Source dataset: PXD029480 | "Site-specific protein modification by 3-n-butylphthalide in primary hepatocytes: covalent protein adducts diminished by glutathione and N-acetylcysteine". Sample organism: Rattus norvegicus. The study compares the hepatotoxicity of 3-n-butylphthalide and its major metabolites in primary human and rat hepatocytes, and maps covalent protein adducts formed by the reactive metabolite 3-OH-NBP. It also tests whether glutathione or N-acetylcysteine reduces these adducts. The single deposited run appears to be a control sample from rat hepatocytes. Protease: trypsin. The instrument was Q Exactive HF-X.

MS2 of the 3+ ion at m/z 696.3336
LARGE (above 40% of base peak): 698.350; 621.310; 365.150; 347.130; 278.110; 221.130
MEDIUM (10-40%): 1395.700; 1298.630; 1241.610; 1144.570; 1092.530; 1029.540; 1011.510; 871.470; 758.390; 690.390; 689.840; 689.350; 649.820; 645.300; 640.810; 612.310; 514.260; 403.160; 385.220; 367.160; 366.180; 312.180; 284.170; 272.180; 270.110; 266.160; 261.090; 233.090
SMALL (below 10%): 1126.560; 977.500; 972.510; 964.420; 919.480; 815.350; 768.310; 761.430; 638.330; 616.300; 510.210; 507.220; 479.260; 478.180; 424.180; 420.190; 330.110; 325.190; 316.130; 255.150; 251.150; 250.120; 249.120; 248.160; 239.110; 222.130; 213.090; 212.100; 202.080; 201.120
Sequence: unknown